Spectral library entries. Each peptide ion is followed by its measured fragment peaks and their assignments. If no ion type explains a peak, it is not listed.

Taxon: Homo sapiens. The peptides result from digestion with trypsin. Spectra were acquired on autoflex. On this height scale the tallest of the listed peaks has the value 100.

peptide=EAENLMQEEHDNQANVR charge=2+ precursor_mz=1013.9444
330.129:37 <b3>
426.164:100 <b4-H2O>
444.175:53 <b4>
459.263:36 <y4>
518.190:46 <int MQEE>
540.227:96 <b5-NH3>
587.324:54 <y5>
670.306:82 <y11^2>
701.374:19 <y6>
816.343:56 <b7>
816.393:78 <y7>
949.436:67 <y16^2>
953.451:23 <y8>
1004.939:98 <precursor-H2O^2>
1074.456:48 <b9>
1193.487:41 <b10-H2O>
1211.530:74 <y10>
1339.591:42 <y11>
1568.635:24 <b13>
Posterior probability: 99%

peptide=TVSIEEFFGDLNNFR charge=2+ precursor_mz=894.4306
201.121:7 <b2>
259.091:7 <int EE>
270.142:11 <b3-H2O>
288.155:19 <b3>
330.165:9 <int SIE>
383.226:17 <b4-H2O>
459.207:18 <int SIEE>
491.738:5 <y8^2>
502.286:4 <a5>
512.267:12 <b5-H2O>
530.279:11 <b5>
550.271:19 <y4>
565.270:7 <y9^2>
641.315:15 <b6-H2O>
659.319:14 <b6>
663.350:12 <y5>
750.855:7 <y12^2>
761.350:4 <y6-NH3>
778.381:29 <y6>
785.372:6 <y13-H2O^2>
788.379:20 <b7-H2O>
794.376:10 <y13^2>
806.392:9 <b7>
818.382:5 <y7-NH3>
835.402:100 <y7>
885.429:12 <precursor-H2O^2>
885.914:7 <precursor-NH3^2>
935.445:5 <b8-H2O>
953.447:13 <b8>
982.471:57 <y8>
1125.516:9 <b10>
1129.544:41 <y9>
1258.587:29 <y10>
1387.628:19 <y11>
1388.633:21 <y11+i>
1500.715:5 <y12>
Posterior probability: 99%

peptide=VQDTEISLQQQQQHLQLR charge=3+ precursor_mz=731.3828
228.132:5 <b2>
251.150:5 <int HL>
343.160:18 <b3>
431.214:4 <int TEIS>
444.205:5 <b4>
573.254:11 <b5>
645.337:7 <y10-NH3^2>
653.849:14 <y10^2>
686.325:6 <b6>
698.359:22 <y17^3>
710.391:9 <y11^2>
725.387:4 <precursor-H2O^3>
725.698:4 <precursor-NH3^3>
753.908:45 <y12^2>
810.449:43 <y13^2>
865.960:4 <y14-H2O^2>
874.971:17 <y14^2>
922.529:4 <y7>
925.496:15 <y15^2>
925.993:22 <y15^2+i>
974.001:4 <y16-H2O^2>
983.010:100 <y16^2>
1038.523:7 <y17-NH3^2>
1047.044:4 <y17^2>
Posterior probability: 99%

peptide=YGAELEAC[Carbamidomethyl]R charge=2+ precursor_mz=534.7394
314.168:12 <int AEL>
335.155:8 <y2>
389.156:13 <y3-NH3>
406.186:19 <y3>
421.170:7 <b4>
474.202:6 <int LEAC[Carbamidomethyl]>
525.737:7 <precursor-H2O^2>
648.313:79 <y5>
663.287:8 <b6>
759.347:8 <y6-H2O>
777.358:66 <y6>
831.376:10 <y7-NH3>
848.390:53 <y7>
887.404:9 <y8-H2O>
905.414:100 <y8>
Posterior probability: 99%